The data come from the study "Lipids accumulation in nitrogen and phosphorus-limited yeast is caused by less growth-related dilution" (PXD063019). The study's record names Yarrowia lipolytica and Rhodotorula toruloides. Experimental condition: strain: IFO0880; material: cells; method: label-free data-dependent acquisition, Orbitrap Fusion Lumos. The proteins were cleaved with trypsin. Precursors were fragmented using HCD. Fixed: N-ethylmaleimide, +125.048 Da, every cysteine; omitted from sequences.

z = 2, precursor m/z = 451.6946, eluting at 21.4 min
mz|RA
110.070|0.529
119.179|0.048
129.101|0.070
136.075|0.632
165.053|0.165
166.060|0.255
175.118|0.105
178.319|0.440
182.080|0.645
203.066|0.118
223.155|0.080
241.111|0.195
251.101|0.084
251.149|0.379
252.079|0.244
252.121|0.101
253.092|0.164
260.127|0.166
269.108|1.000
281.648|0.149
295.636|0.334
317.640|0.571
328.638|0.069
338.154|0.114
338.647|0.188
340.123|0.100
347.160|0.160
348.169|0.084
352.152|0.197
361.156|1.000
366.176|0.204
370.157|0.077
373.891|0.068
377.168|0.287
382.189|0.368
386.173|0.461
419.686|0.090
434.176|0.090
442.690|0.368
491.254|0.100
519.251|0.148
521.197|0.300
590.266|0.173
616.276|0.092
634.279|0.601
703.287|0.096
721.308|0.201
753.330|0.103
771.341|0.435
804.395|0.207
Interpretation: MHLHDSY (prob. 0.95)
Mods: none
Chemical formula: C39H55N11O12S
Calculated monoisotopic mass: 901.3752 Da
Matched intensity: 74%
Measured neutral mass: 901.375 Da
Cleavage: one end was not made by the enzyme
Peak labels: 110.07 = Imm-H, 136.08 = Imm-Y, 182.08 = y1, 203.07 = internal DS, 223.16 = internal HL-CO, 241.11 = a2, 251.10 = y2-H2O, 251.15 = internal HL, 253.09 = internal HD, 260.13 = b4^2, 269.11 = b2, 317.64 = b5^2, 340.12 = internal HDS, 352.15 = b6-H2O^2, 361.16 = b6^2, 366.18 = internal LHD, 377.17 = y6-H2O^2, 382.19 = b3, 386.17 = y6^2, 442.69 = prec-H2O^2, 491.25 = a4, 519.25 = b4, 521.20 = y4, 634.28 = b5, 703.29 = b6-H2O, 721.31 = b6, 753.33 = y6-H2O, 771.34 = y6